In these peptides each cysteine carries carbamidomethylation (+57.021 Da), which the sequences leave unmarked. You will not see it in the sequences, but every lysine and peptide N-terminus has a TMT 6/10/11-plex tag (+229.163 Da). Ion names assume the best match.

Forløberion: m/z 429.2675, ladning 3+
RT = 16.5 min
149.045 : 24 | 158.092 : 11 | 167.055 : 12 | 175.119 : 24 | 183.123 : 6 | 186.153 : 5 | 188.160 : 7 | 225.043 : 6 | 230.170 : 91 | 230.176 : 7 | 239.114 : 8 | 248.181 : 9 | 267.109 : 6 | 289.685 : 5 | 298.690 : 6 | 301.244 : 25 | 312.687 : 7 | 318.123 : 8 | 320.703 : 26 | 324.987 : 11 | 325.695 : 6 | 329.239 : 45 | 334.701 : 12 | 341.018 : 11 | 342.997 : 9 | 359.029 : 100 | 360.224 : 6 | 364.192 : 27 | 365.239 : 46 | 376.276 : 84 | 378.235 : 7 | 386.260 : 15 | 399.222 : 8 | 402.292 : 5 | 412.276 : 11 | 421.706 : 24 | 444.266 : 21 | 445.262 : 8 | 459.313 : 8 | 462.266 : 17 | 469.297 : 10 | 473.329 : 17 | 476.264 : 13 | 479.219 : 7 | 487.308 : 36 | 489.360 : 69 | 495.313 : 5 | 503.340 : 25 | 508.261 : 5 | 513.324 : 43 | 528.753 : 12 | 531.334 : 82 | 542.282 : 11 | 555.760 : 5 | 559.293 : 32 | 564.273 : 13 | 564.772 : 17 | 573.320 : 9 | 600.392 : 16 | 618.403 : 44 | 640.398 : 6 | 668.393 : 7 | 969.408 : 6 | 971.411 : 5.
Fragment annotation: y1 376.276; y2 489.360; y3 618.403; y4^2 378.235; b1 329.239; b3 531.334; b4 668.393; b4^2 334.701; b5^2 399.222; y3-18 600.392; b2-18 412.276; b3-18 513.324; b4-18^2 325.695; a1 301.244; a2 402.292; a3 503.340; a4 640.398; whole tag 230.170
Assignment: VTTHELK
Confidence: 98%
Monoisotopic mass: 1284.7807 Da
Explained intensity: 46%
Backbone bonds with an ion: 5 of 6
Protein match: E3 ubiquitin-protein ligase (Wwp2, A0ABK0LVG9)
Protein's organism: Rattus norvegicus
Neutral mass: 1284.781 Da
Order taken from the database: none

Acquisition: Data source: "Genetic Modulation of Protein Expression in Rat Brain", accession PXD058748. The sample analysed here came from Rattus norvegicus. The sample: material: whole brain. The peptides result from digestion with trypsin. The fragmentation method was HCD, and the measurements were made on Orbitrap Fusion.